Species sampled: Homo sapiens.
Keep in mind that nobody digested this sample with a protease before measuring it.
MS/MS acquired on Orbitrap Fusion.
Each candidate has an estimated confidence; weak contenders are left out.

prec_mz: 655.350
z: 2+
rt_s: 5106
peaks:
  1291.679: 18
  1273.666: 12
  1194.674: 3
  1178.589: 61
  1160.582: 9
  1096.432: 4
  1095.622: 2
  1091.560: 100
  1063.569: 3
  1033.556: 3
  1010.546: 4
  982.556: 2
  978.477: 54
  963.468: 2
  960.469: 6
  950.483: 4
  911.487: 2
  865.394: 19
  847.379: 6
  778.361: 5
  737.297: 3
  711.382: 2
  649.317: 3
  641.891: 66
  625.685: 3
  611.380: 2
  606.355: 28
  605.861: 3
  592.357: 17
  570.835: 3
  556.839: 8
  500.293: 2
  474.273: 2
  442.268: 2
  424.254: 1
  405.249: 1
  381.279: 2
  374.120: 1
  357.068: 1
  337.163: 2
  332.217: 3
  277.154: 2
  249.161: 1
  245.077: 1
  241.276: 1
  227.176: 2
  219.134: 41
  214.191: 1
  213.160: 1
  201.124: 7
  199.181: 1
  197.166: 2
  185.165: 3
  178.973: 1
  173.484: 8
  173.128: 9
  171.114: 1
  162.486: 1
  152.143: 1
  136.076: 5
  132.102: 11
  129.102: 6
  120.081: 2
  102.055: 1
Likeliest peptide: KLYDEESLLSL
Reliability: high
Lower-ranked matches: nothing close
Modifications: none
Molecular formula: C59H96N12O21
Calculated monoisotopic mass: 1308.6813 Da
Matched intensity: 60%
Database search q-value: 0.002
Source protein: Chromodomain-helicase-DNA-binding protein 8 (CHD8, Q9HCK8)
Residues: 2113-2123
Measured neutral mass: 1308.685 Da
Fragment assignments: 102.055: immonium E | 132.102: y1+ | 136.076: immonium Y | 199.181: internal-LL-CO | 201.124: y2-H2O+ | 214.191: a2+ | 219.134: y2+ | 227.176: internal-LL | 245.077: internal-DE | 249.161: internal-LY-CO | 277.154: internal-LY | 332.217: y3+ | 374.120: internal-DEE | 405.249: b3+ | 649.317: b5+ | 778.361: b6+ | 847.379: b7-H2O+ | 865.394: b7+ | 950.483: a8+ | 960.469: b8-H2O+ | 978.477: b8+ | 1063.569: a9+ | 1091.560: b9+ | 1160.582: b10-H2O+ | 1178.589: b10+